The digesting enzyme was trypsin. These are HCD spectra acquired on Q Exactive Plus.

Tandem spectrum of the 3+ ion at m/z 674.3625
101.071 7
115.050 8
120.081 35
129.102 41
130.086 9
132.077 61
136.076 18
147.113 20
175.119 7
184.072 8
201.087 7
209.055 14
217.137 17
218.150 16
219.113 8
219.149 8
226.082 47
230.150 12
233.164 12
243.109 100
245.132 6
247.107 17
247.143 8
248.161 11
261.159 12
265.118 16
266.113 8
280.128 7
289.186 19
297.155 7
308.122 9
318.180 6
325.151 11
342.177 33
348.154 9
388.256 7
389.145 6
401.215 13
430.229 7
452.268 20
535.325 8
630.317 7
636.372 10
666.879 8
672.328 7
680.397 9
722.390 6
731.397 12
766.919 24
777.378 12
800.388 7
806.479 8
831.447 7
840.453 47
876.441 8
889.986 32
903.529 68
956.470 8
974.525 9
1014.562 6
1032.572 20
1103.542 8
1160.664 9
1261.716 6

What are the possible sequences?
1) NQVFAEATKEPGLTFVAAK, high

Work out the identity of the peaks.
101.071 immonium Q | 120.081 immonium F | 129.102 y1-18 | 130.086 y1-17 | 147.113 y1 | 201.087 int AE | 218.150 y2 | 219.113 int FA | 219.149 int VF-28 | 226.082 b2-17 | 230.150 int TK | 243.109 b2 | 247.143 int VF | 289.186 y3 | 318.180 int VFA | 325.151 b3-17 | 342.177 b3 | 348.154 int FAE | 388.256 y4 | 430.229 int EATK | 452.268 y9(2+) | 535.325 y5 | 636.372 y6 | 666.879 y13(2+) | 722.390 y14-18(2+) | 731.397 y14(2+) | 766.919 y15(2+) | 806.479 y8 | 831.447 y16-18(2+) | 840.453 y16(2+) | 889.986 y17(2+) | 903.529 y9 | 1014.562 y10-18 | 1032.572 y10 | 1160.664 y11 | 1261.716 y12